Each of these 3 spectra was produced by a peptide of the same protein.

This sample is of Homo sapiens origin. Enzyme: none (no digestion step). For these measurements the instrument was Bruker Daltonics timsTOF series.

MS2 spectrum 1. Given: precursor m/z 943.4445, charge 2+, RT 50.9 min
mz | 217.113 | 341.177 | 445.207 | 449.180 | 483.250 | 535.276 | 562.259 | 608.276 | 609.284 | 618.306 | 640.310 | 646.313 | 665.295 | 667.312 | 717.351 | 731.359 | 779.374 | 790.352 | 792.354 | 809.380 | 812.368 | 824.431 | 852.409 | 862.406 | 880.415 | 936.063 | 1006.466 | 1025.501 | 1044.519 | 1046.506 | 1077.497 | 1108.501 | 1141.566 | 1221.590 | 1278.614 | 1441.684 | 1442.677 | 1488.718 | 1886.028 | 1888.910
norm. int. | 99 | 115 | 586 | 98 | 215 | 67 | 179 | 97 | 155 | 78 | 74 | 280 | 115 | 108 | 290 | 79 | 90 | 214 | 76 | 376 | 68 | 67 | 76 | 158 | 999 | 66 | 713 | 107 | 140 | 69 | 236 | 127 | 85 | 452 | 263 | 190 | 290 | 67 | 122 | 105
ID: YAYPATAAAPMIGYPMPT (very strong)
Fragment assignments:
217.113 y2
341.177 int. PATA
445.207 y4
449.180 int. GYPM
483.250 int. PATAAA
562.259 int. PMIGY
608.276 y5
665.295 y6
667.312 b6
809.380 b8
852.409 a9
862.406 b9-H2O
880.415 b9
1006.466 y9
1077.497 y10
1108.501 b11
1221.590 b12
1278.614 b13
1441.684 b14
1442.677 b14 M+1
1488.718 y15

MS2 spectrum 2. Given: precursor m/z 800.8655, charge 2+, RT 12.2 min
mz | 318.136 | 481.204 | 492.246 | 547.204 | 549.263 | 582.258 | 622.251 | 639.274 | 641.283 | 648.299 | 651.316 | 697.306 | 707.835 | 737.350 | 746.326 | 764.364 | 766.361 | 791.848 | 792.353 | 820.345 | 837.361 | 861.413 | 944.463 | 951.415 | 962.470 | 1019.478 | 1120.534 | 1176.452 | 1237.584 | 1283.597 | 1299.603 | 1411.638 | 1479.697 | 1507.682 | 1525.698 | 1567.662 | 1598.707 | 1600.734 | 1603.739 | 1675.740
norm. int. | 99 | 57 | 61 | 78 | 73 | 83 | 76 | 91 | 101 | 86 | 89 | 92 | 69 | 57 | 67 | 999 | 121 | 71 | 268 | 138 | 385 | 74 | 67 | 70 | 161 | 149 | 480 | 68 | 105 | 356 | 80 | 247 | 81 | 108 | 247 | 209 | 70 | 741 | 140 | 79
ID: TSFRTGNPTGTYQNG (very strong)
Fragment assignments:
318.136 y3
481.204 y4
492.246 b4
582.258 y5
622.251 y6-NH3
639.274 y6
648.299 int. PTGTYQ
697.306 b13-H2O²⁺
764.364 b7
791.848 parent-H2O²⁺
792.353 parent-NH3²⁺
820.345 y8-NH3
837.361 y8
861.413 b8
944.463 b9-H2O
951.415 y9
962.470 b9
1019.478 b10
1120.534 b11
1283.597 b12
1411.638 b13
1507.682 b14-H2O
1525.698 b14
1600.734 parent

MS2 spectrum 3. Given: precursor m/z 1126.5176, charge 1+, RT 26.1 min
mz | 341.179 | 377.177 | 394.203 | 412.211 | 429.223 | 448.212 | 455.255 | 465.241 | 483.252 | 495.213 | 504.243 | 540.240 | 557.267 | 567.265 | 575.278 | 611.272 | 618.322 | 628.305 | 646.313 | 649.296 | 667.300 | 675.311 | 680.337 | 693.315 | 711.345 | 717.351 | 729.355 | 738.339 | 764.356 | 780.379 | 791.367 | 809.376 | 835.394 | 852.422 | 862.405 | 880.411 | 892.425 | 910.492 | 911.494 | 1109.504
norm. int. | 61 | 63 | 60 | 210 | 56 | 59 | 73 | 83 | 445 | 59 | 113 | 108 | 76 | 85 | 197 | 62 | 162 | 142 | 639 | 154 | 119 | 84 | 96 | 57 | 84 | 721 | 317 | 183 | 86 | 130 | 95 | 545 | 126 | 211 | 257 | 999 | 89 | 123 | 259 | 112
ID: YAYPATAAAPM (very strong)
Fragment assignments:
341.179 int. PATA
412.211 int. PATAA
483.252 int. PATAAA
495.213 b4
649.296 b6-H2O
667.300 b6
711.345 y8-H2O
729.355 y8
738.339 b7
791.367 b8-H2O
809.376 b8
852.422 a9
862.405 b9-H2O
880.411 b9
892.425 y9

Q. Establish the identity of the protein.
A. Probable ATP-dependent RNA helicase DDX5 (DDX5, P17844).

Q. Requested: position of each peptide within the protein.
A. TSFRTGNPTGTYQNG (556-570), YAYPATAAAPM (593-603), YAYPATAAAPMIGYPMPT (593-610).

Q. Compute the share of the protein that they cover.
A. 33/614 residues (5%).